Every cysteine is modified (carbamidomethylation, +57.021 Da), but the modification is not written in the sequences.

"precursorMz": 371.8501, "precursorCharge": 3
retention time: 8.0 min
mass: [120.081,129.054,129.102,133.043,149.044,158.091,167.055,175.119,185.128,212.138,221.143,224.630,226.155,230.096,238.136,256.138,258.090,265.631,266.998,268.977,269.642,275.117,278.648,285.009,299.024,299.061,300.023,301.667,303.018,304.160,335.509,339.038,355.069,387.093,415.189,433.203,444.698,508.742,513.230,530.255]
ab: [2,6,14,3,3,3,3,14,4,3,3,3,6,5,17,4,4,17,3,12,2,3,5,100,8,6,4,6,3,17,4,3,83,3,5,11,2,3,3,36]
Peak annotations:
175.119	y1 +R
304.160	y2 +E
433.203	y3 +E
530.255	y4 +P
265.631	y4++
444.698	y7++ +PCT
508.742	y8++ +K
226.155	b2 +PK
158.091	y1-NH3
415.189	y3-H2O
513.230	y4-NH3
133.043	immonium C(cam)
Assignment: PKPCTPEER, confident
Mods: only the fixed ones
Calculated monoisotopic mass: 1112.5284 Da
Error: +0.0 ppm
Backbone bonds with an ion: 6 of 8
Stretches of unproven order: P3-T5

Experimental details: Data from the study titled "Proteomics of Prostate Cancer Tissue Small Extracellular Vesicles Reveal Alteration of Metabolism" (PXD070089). The material is from Mus musculus. The proteins had been digested by trypsin. The mass spectrometer used was Q Exactive HF, with HCD as the fragmentation method.